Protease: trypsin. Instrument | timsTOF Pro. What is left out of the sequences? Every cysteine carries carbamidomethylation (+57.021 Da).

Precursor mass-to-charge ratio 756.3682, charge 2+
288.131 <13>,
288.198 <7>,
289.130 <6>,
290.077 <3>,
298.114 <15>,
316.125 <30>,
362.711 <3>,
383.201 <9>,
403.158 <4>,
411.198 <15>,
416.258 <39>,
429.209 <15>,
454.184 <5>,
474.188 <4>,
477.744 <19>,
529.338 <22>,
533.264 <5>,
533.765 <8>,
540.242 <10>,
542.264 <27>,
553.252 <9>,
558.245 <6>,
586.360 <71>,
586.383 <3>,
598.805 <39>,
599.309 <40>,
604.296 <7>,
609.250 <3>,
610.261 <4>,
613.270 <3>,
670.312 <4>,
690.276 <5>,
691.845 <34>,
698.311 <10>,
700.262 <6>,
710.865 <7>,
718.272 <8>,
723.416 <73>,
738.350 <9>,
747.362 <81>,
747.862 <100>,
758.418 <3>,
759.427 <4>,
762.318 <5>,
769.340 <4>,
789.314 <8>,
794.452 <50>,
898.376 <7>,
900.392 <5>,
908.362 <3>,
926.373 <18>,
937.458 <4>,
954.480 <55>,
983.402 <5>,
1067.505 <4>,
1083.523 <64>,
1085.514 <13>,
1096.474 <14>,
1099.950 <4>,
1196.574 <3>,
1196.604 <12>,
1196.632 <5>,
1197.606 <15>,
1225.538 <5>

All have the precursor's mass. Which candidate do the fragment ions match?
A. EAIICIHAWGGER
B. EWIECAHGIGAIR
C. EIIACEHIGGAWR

The answer is B. Matched b and y ions per candidate: 2 for A, 19 for B and 2 for C.

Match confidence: high
Annotation: 288.20 y2, 416.26 y4, 529.34 y5, 586.36 y6, 723.42 y7, 794.45 y8, 954.48 y9, 477.74 y9²⁺, 1083.52 y10, 542.26 y10²⁺, 1196.60 y11, 598.81 y11²⁺, 691.85 y12²⁺, 316.13 b2, 429.21 b3, 558.25 b4, 718.27 b5, 789.31 b6, 926.37 b7, 1096.47 b9, 937.46 y9-NH3, 533.26 y10-H2O²⁺, 298.11 b2-H2O, 411.20 b3-H2O, 540.24 b4-H2O, 700.26 b5-H2O, 908.36 b7-H2O, 288.13 a2, 898.38 a7, 747.36 parent-H2O²⁺, 290.08 int(EC), 403.16 int(IEC), 599.31 y11²⁺ isotope, 747.86 parent-H2O²⁺ isotope, 1197.61 y11 isotope